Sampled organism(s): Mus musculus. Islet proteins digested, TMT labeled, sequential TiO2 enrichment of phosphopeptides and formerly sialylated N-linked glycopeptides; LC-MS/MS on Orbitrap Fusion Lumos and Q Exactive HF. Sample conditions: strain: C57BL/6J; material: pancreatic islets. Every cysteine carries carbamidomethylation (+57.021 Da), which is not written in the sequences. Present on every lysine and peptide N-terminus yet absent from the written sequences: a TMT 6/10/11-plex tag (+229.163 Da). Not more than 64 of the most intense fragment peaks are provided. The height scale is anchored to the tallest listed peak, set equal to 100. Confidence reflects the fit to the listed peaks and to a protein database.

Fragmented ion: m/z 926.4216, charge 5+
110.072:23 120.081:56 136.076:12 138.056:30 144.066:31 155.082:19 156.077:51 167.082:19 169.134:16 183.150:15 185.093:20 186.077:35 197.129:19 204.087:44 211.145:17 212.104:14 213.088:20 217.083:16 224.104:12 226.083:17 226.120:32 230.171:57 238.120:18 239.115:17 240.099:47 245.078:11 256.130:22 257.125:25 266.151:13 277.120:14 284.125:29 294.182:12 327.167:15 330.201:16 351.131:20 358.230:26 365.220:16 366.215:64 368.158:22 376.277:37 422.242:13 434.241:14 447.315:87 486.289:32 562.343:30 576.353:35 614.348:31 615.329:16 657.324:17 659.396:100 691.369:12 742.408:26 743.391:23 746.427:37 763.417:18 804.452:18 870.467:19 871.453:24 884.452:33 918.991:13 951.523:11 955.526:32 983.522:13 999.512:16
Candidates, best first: none found